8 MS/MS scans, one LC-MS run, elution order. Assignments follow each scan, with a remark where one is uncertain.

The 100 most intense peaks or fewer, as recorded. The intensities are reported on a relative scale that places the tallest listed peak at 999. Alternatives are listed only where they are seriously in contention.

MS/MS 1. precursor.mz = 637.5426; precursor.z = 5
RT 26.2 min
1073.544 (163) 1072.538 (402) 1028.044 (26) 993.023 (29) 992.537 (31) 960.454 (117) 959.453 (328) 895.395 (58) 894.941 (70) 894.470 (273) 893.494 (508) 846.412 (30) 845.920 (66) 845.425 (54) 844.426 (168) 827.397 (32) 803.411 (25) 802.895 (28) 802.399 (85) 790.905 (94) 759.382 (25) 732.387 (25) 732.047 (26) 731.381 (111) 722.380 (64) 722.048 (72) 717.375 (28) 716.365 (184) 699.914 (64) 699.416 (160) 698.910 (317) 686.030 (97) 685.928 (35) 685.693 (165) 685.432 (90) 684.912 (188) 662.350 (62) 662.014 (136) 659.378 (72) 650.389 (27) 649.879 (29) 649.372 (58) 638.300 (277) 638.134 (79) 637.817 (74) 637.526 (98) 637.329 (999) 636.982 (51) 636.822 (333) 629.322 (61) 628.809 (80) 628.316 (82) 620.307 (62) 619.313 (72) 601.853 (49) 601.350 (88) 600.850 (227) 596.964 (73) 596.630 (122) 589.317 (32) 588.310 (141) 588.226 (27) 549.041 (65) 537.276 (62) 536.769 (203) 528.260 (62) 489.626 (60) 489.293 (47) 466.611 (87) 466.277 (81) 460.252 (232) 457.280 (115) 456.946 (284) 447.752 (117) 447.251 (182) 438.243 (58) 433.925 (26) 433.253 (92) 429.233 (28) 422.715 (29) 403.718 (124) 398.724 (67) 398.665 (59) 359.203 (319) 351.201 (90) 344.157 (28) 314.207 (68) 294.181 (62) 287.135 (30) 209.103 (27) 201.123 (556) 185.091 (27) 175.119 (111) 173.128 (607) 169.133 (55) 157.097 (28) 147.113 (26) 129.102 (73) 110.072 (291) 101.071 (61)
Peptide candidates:
  RPVRPHTVEKPVPSSSGGDAHVPHGSQVIR [90%]
Mods: none | Chemical formula: C137H223N47O41 | Intensity explained: 31% | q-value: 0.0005 | Organism: Homo sapiens | Observed mass: 3182.677 Da | Residues the ladder does not order: R1-K10, S15-D19, G25-I29
Peak labels: Imm-Q at 101.071, Imm-H at 110.072, y(1) at 175.119, PVP internal at 294.181, y(7)^2 at 398.724, b(11)^3 at 433.253, y(8)-18^2 at 438.243, y(8)^2 at 447.251, y(8)^2 isotope at 447.752, b(12)^3 at 466.277, b(12)^3 isotope at 466.611, y(18)^3 at 596.630, y(18)^3 isotope at 596.964, b(10)^2 at 600.850, b(10)^2 isotope at 601.350, b(10)^2 2nd isotope at 601.853, b(11)^2 at 649.372, b(11)^2 isotope at 649.879, y(6) at 659.378, b(19)^3 at 662.014, b(19)^3 isotope at 662.350, b(20)^3 at 685.693, b(20)^3 isotope at 686.030, b(12)^2 at 698.910, b(12)^2 isotope at 699.416, b(12)^2 2nd isotope at 699.914, b(21)^3 at 731.381, y(16)^2 at 802.399, y(16)^2 isotope at 802.895, y(17)^2 at 845.920, y(8) at 893.494, b(20)^2 at 1028.044

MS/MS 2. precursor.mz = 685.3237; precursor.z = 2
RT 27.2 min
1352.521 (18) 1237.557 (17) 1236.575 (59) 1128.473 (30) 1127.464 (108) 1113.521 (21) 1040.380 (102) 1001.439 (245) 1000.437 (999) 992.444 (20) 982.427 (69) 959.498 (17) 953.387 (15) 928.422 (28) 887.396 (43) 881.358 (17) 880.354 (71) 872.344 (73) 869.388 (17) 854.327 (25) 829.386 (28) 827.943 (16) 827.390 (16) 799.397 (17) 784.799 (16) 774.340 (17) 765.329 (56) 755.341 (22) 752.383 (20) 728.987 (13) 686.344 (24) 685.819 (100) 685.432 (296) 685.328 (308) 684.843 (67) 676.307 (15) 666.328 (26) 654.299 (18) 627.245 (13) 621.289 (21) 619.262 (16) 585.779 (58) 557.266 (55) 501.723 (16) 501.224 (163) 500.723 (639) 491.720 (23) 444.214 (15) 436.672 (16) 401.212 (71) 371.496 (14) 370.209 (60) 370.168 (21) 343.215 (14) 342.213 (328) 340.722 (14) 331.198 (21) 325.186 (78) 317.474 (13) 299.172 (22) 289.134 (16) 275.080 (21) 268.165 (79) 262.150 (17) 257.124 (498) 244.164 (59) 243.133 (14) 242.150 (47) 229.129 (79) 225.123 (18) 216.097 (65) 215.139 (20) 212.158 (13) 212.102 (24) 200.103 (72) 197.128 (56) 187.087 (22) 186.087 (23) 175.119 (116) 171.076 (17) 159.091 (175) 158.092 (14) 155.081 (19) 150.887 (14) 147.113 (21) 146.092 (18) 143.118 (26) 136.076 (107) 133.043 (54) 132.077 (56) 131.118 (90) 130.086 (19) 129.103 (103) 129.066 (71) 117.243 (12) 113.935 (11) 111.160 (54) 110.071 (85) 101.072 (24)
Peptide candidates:
  QAGIQM(+15.99)YLC(+57.02)NR [70%]
Observed mass: 1368.633 Da
Peak labels: a(1) at 101.072, AG internal at 129.066, Imm-C(cam) at 133.043, Imm-Y at 136.076, y(1)-17 at 158.092, y(1) at 175.119, b(2) at 200.103, a(3) at 229.129, IQ internal at 242.150, b(3) at 257.124, C(+57.02)N internal at 275.080, GIQ internal at 299.172, a(4) at 342.213, a(4) isotope at 343.215, b(4) at 370.209, y(7)^2 at 500.723, y(7)^2 isotope at 501.224, y(7)^2 2nd isotope at 501.723, y(8)^2 at 557.266, y(9)^2 at 585.779, y(10)^2 at 621.289, prec-18^2 at 676.307, prec^2 at 685.328, y(7) at 1000.437, y(7) isotope at 1001.439, y(8) at 1113.521

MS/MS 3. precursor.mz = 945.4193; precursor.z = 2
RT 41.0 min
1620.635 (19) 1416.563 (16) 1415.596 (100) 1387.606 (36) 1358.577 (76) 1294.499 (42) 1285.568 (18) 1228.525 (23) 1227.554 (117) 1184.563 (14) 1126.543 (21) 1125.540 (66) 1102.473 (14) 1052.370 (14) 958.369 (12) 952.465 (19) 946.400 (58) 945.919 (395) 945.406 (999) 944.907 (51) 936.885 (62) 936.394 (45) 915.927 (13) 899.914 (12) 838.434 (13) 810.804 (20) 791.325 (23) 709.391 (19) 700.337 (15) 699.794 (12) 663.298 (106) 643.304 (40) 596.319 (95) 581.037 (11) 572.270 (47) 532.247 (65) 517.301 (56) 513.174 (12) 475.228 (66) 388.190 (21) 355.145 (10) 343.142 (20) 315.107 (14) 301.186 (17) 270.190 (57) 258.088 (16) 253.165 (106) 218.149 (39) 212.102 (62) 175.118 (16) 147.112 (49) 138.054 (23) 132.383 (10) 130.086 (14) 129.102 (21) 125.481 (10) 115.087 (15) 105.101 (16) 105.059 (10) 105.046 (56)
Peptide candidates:
  LRPNDIENC(+57.02)DMGPC(+57.02)AK [99%]
Mods: carbamidomethylation on C9 and carbamidomethylation on C14 | Chemical formula: C75H124N24O27S3 | Intensity explained: 37% | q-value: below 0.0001 | Organism: Homo sapiens | Observed mass: 1888.824 Da | Residues the ladder does not order: L1-R2, P3-D5, C9-D10, P13-C14
Peak labels: y(1)-18 at 129.102, y(1)-17 at 130.086, y(1) at 147.112, PN internal at 212.102, y(2) at 218.149, b(2)-17 at 253.165, PC(+57.02) internal at 258.088, b(2) at 270.190, y(4) at 475.228, y(5) at 532.247, b(5) at 596.319, y(6) at 663.298, b(12)-17^2 at 699.794, b(6) at 709.391, b(7) at 838.434, prec-18^2 at 936.394, prec-17^2 at 936.885, b(8) at 952.465, y(9) at 1052.370, b(10) at 1227.554, y(11) at 1294.499, b(11) at 1358.577, a(12) at 1387.606, b(12) at 1415.596, y(14) at 1620.635

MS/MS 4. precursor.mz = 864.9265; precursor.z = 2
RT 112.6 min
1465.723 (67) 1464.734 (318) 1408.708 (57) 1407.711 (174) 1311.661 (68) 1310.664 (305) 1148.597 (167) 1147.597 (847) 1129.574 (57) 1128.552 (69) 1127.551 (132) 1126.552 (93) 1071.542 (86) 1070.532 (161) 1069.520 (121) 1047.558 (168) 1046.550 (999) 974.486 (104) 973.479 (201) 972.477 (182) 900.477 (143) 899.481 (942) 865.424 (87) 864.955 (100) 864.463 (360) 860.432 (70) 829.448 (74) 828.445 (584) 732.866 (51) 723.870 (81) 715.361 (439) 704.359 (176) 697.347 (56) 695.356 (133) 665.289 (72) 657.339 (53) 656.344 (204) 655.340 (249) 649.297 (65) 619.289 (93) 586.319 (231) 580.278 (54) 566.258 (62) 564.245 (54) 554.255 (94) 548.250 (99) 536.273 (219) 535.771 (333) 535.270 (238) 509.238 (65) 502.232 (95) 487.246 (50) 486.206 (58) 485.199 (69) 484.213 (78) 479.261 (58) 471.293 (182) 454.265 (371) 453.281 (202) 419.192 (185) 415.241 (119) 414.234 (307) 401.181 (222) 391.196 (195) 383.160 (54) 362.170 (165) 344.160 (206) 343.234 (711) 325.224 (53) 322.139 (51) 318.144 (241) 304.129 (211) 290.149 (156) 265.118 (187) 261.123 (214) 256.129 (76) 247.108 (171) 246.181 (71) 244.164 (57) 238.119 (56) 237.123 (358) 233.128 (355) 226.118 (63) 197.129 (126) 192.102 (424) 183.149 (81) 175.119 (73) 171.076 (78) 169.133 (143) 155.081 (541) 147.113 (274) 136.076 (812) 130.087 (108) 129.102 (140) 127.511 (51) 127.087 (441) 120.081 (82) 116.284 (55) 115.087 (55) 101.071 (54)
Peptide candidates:
  YTGPYTFALEDQPVK [99%]
Mods: none | Chemical formula: C81H117N17O25 | Intensity explained: 71% | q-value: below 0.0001 | Organism: Homo sapiens | Observed mass: 1727.838 Da | Residues the ladder does not order: Y1-T2
Peak labels: Imm-Q at 101.071, Imm-F at 120.081, GP-28 internal at 127.087, y(1)-18 at 129.102, y(1)-17 at 130.087, Imm-Y at 136.076, y(1) at 147.113, GP internal at 155.081, PV-28 internal at 169.133, PV internal at 197.129, QP internal at 226.118, PY-28 internal at 233.128, a(2) at 237.123, TGP-18 internal at 238.119, y(2) at 246.181, b(2)-18 at 247.108, TGP internal at 256.129, PY internal at 261.123, b(2) at 265.118, b(3)-18 at 304.129, GPY internal at 318.144, b(3) at 322.139, y(3)-18 at 325.224, y(3) at 343.234, PYT-18 internal at 344.160, PYT internal at 362.170, a(4) at 391.196, b(4)-18 at 401.181, b(4) at 419.192, y(4)-18 at 453.281, y(4)-17 at 454.265, y(4) at 471.293, PYTF internal at 509.238, b(5)-18 at 564.245, PYTFA internal at 580.278, y(5) at 586.319, b(6)-18 at 665.289, y(12)-18^2 at 695.356, y(6)-18 at 697.347, y(12)^2 at 704.359, y(6) at 715.361, y(13)-18^2 at 723.870, y(13)^2 at 732.866, y(7) at 828.445, y(7) isotope at 829.448, y(8) at 899.481, y(8) isotope at 900.477, y(9) at 1046.550, y(9) isotope at 1047.558, y(10) at 1147.597, y(10) isotope at 1148.597, y(11) at 1310.664, y(11) isotope at 1311.661, y(12) at 1407.711, y(12) isotope at 1408.708, y(13) at 1464.734

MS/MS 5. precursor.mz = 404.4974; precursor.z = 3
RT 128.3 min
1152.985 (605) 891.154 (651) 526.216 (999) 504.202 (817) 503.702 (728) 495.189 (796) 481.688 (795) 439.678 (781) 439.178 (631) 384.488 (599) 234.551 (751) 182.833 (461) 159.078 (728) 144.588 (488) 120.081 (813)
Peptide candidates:
  DDFPELC(+57.02)C(+57.02)R [60%]
Observed mass: 1210.470 Da
Peak labels: Imm-F at 120.081, y(3) at 495.189

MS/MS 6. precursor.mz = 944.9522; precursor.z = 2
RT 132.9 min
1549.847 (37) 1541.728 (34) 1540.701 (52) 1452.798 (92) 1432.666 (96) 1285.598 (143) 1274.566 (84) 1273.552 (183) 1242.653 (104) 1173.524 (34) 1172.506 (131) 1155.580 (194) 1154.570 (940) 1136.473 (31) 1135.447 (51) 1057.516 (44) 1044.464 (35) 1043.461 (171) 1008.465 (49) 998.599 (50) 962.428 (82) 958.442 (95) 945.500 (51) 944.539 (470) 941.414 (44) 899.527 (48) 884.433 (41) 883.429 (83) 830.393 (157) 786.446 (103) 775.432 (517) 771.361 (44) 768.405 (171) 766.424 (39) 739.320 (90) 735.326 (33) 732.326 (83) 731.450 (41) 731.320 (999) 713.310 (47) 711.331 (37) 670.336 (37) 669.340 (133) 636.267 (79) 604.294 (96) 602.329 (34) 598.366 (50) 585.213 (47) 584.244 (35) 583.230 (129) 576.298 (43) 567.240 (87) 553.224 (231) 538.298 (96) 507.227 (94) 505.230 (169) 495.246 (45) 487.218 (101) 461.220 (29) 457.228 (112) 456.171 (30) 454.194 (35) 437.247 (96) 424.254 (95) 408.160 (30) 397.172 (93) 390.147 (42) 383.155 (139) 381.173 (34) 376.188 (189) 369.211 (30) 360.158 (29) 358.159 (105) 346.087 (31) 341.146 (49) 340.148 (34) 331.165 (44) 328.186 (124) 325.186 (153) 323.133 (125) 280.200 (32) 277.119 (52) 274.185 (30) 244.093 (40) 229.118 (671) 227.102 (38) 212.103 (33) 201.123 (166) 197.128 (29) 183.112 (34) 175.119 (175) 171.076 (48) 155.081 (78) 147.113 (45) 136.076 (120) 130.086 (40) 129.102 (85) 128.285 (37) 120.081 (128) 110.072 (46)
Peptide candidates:
  VEVEFMPVQVPNDEEK [99%]
Mods: none | Chemical formula: C83H129N19O29S | Intensity explained: 49% | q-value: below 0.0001 | Organism: Homo sapiens | Observed mass: 1887.890 Da | Residues the ladder does not order: V1-E2, P11-E15
Peak labels: Imm-F at 120.081, y(1)-18 at 129.102, y(1)-17 at 130.086, y(1) at 147.113, a(2) at 201.123, b(2) at 229.118, PVQ internal at 325.186, b(3) at 328.186, EVE-18 internal at 340.148, EVE internal at 358.159, VEF internal at 376.188, EFM-18 internal at 390.147, EFM internal at 408.160, PVQV internal at 424.254, PNDE internal at 456.171, b(4) at 457.228, EVEF internal at 505.230, VEFM internal at 507.227, a(5) at 576.298, PNDEE internal at 585.213, b(5) at 604.294, y(6)-18 at 713.310, y(6) at 731.320, y(6) isotope at 732.326, b(6) at 735.326, y(7) at 830.393, y(8)-17 at 941.414, y(8) at 958.442, y(9) at 1057.516, y(10) at 1154.570, y(10) isotope at 1155.580, y(11) at 1285.598, y(12) at 1432.666

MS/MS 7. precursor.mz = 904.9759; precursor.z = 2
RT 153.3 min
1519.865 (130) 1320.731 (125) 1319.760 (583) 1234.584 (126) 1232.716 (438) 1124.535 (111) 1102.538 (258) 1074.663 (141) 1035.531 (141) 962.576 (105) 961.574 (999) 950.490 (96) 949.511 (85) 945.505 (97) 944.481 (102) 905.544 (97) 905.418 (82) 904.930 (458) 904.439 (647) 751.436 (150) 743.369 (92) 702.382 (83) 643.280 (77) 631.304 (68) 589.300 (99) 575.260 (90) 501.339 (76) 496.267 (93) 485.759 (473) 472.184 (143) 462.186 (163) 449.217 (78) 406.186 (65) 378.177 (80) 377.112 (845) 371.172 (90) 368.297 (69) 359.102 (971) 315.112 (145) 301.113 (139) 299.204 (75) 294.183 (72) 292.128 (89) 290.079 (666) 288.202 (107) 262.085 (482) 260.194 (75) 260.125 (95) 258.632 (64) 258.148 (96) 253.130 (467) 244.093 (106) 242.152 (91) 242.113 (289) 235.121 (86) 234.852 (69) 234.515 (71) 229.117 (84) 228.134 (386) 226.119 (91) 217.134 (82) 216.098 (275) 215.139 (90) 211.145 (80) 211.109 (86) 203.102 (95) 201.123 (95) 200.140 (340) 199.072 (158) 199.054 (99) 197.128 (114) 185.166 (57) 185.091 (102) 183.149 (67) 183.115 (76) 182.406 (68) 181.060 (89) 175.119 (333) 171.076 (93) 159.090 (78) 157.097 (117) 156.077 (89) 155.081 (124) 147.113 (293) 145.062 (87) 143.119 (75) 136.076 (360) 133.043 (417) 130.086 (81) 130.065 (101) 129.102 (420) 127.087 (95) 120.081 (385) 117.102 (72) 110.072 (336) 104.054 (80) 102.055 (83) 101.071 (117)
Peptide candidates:
  C(+57.02)ESISGTLPISYQLLK [99%]
Mods: carbamidomethylation on C1 | Chemical formula: C80H133N19O26S | Intensity explained: 47% | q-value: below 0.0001 | Organism: Homo sapiens | Observed mass: 1807.937 Da | Residues the ladder does not order: C1-E2, G6-T7, P9-I10, S11-Y12, Q13-L14
Peak labels: Imm-Q at 101.071, Imm-E at 102.055, y(1)-18 at 129.102, y(1)-17 at 130.086, a(1) at 133.043, Imm-Y at 136.076, SG internal at 145.062, y(1) at 147.113, SI-18 internal at 183.115, LP-28 internal at 183.149, TL-18 internal at 197.128, SI internal at 201.123, LP internal at 211.145, TL internal at 215.139, QL internal at 242.152, y(2) at 260.194, a(2) at 262.085, b(2) at 290.079, YQ internal at 292.128, b(3)-18 at 359.102, b(3) at 377.112, b(4)-18 at 472.184, y(4) at 501.339, PISYQ internal at 589.300, PISYQL internal at 702.382, y(6) at 751.436, y(8) at 961.574, y(8) isotope at 962.576, y(9) at 1074.663, y(11) at 1232.716, y(12) at 1319.760, y(14) at 1519.865

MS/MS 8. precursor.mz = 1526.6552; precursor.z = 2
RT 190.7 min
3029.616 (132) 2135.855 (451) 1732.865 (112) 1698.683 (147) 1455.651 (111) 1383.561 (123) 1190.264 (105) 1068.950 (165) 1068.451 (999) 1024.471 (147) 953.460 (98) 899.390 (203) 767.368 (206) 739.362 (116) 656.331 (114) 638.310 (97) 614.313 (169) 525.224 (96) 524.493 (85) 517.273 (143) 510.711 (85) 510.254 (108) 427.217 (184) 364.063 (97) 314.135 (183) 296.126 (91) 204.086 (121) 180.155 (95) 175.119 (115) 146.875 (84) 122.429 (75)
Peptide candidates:
  AASPSELTC(+57.02)PPGWEWEDDAWSYDINR [90%]
Mods: carbamidomethylation on C9 | Chemical formula: C135H186N34O46S | Intensity explained: 64% | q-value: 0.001 | Organism: Homo sapiens | Observed mass: 3051.296 Da | Residues the ladder does not order: A1-L7, T8-C9, P10-W13, E14-W15, E16-D18, S21-Y22, D23-N25
Peak labels: y(1) at 175.119, PSE-18 internal at 296.126, PSE internal at 314.135, PSEL internal at 427.217, y(4) at 517.273, b(6)-18 at 525.224, b(7)-18 at 638.310, b(7) at 656.331, b(8)-18 at 739.362, y(6) at 767.368, b(9)-18 at 899.390, y(7) at 953.460, y(8) at 1024.471, y(17)^2 at 1068.451, y(17)^2 isotope at 1068.950, y(11) at 1383.561, y(13) at 1698.683

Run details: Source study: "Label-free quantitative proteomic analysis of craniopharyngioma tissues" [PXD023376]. Species: Homo sapiens. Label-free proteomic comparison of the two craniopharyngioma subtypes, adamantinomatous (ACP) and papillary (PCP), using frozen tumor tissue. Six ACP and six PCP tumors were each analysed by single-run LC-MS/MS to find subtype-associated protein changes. Frozen tumor tissue digested with trypsin; label-free nanoLC-MS/MS on Ultimate 3000 RSLC with EASY-Spray C18 50 cm column coupled to Q Exactive Plus, data-dependent top-15 HCD acquisition. Recorded for this sample: material: tumor tissue; clinical group: papillary craniopharyngioma. The proteins had been digested by trypsin. Data were collected with HCD fragmentation on Q Exactive Plus.